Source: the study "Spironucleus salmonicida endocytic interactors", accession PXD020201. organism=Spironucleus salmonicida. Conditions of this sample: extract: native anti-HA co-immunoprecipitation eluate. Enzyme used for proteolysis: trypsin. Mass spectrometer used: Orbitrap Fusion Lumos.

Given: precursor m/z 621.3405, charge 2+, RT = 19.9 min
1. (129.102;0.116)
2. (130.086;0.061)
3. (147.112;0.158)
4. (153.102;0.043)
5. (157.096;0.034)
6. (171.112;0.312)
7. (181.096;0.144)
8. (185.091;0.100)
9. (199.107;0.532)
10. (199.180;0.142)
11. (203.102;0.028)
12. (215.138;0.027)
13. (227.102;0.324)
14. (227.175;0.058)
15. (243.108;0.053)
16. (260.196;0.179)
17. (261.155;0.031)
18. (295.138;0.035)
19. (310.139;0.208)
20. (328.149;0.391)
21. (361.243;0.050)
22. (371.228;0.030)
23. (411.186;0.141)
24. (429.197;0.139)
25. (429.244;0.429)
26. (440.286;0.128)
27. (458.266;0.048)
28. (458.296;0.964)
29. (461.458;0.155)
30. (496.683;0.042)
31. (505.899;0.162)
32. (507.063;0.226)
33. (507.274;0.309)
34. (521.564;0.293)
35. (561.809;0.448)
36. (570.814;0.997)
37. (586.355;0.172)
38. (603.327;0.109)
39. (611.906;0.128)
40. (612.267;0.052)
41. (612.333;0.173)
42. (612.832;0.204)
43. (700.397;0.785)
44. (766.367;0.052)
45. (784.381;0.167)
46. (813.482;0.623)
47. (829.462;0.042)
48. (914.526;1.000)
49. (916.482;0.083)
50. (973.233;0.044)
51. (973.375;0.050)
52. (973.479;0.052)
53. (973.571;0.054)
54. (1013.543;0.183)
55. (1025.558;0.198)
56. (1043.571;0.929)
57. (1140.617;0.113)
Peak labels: 147.11 = y1 +K, 260.20 = y2 +L, 361.24 = y3 +T, 458.30 = y4 +P, 586.36 = y5 +Q, 700.40 = y6 +N, 813.48 = y7 +L, 914.53 = y8 +T, 1043.57 = y9 +E, 1140.62 = y10 +P, 570.81 = y10(2+), 199.11 = b2 +TP, 328.15 = b3 +E, 429.20 = b4 +T, 784.38 = b7 +LNQ, 129.10 = y1-18, 130.09 = y1-17, 440.29 = y4-18, 1025.56 = y9-18, 561.81 = y10-18(2+), 181.10 = b2-18, 310.14 = b3-18, 411.19 = b4-18, 766.37 = b7-18, 171.11 = a2, 612.33 = precursor-18(2+), 215.14 = TL internal, 227.10 = PE internal, 243.11 = NQ internal, 612.83 = precursor-18(2+) iso1
Rank 1: TPETLNQPTLK
Confidence in the match: near certain, 99%
Could also be: n/a
PTMs: none; Chemical formula: C54H92N14O19; Precursor error: +0.1 ppm; Bonds covered: 10 of 10; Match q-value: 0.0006; Species: Spironucleus salmonicida; Precursor neutral mass: 1240.666 Da